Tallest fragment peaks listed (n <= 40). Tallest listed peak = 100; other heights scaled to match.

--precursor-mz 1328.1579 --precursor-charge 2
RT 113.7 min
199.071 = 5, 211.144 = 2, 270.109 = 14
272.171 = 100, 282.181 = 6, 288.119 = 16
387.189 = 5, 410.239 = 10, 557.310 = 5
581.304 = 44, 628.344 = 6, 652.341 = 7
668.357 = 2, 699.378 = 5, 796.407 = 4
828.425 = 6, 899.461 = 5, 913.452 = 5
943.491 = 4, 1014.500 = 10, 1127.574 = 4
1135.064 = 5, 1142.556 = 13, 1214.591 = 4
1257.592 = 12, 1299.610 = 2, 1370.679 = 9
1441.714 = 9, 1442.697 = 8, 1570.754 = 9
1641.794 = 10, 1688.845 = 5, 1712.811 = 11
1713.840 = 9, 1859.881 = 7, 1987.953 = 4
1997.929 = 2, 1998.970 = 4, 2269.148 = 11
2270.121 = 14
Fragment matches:
mz,ion
199.071,b2-H2O+
211.144,PL internal
270.109,b3-H2O+
272.171,y2+
282.181,PLA internal
288.119,b3+
387.189,b4+
410.239,PLAQ internal
557.310,PLAQF internal
581.304,y5+
628.344,PLAQFA internal
652.341,y6+
668.357,b7+
796.407,b8+
913.452,y9+
943.491,b9+
1014.500,y10+
1135.064,y23++
1142.556,y12+
1214.591,b12+
1257.592,y13+
1370.679,y14+
1441.714,y15+
1570.754,b16+
1641.794,b17+
1712.811,y18+
1859.881,y19+
1987.953,y20+
2269.148,b24+
Top hit: DTAVPLAQFAAEALDGATGGFAPPDPR
P(correct): 0.99
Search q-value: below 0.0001
Species: Paracoccus denitrificans
Precursor neutral mass: 2654.301 Da
Residues the ladder does not order: D1-A3, P5-A7, A10-E12, G19-F21, P26-R27

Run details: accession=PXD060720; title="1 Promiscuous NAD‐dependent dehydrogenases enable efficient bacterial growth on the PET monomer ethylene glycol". Derived from Paracoccus denitrificans SD1. Recorded for this sample: material: cells. Protease: trypsin. Acquisition details: instrument Orbitrap Exploris 480, fragmentation HCD.